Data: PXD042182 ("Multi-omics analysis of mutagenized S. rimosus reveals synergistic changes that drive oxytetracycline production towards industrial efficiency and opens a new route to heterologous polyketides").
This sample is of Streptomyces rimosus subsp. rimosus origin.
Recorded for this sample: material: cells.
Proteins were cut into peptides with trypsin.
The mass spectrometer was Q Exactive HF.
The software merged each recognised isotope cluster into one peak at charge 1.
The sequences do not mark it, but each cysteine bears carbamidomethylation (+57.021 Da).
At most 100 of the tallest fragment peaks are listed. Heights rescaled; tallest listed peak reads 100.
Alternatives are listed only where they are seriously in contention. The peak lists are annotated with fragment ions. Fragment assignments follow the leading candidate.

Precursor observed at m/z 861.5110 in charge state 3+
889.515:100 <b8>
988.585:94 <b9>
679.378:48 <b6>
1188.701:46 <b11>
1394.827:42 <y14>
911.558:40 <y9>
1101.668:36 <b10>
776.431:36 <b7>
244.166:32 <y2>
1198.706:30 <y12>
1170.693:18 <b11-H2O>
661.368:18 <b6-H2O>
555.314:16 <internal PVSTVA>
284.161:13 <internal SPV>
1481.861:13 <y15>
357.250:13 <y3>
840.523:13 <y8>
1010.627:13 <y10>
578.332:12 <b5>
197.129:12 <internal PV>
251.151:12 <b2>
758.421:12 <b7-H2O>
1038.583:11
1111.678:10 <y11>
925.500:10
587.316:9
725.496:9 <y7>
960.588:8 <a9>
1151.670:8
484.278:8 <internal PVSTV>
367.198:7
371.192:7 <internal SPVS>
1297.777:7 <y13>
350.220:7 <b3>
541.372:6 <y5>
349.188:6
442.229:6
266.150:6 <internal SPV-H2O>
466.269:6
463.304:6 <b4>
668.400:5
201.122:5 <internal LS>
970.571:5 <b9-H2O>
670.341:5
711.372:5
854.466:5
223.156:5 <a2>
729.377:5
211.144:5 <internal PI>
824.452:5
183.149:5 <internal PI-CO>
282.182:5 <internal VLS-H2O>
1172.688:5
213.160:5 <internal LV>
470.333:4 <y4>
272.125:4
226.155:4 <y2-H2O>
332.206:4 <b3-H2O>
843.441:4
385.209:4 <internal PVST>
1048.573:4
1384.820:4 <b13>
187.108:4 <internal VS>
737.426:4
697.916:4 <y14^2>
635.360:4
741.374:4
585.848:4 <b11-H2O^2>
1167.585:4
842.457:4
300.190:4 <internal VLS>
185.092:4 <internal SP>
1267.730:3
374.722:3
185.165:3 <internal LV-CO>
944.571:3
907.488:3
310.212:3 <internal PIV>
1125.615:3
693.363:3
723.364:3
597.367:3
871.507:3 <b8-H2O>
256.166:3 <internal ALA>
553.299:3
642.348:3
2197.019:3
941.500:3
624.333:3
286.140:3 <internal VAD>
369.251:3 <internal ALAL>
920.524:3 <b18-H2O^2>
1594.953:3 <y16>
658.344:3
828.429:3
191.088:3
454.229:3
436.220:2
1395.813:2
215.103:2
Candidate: HLVLDTPIVLSPVSTVADALALLPK
Confidence: secure
Formula: C120H204N28O34
Cleavages seen: 21 of 24
Organism: Streptomyces rimosus
Observed mass: 2581.511 Da